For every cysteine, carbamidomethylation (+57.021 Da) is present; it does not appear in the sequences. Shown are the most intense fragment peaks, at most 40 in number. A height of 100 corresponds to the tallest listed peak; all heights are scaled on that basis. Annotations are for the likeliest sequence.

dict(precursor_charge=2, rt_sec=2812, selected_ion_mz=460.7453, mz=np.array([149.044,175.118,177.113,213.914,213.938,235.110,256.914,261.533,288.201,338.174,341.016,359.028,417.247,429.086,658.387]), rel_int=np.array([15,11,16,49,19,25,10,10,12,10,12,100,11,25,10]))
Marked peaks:
175.118,y(1)
288.201,y(2)
417.247,y(3)
658.387,y(5)
235.110,a(2)
Putative peptide: DFIQEIR
Reliability: 0.98
Mods: none
Precursor error: -0.3 ppm
Bond coverage: 4 of 6
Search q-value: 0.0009
Observed mass: 919.476 Da

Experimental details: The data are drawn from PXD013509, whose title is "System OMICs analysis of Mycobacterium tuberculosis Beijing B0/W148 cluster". The biological source of the sample is Mycobacterium tuberculosis. The sample: material: cells; medium: Middlebrook 7H9 with OADC; extract: whole-cell lysate, in-gel trypsin digest. Protease used: trypsin. These spectra were measured on Q Exactive.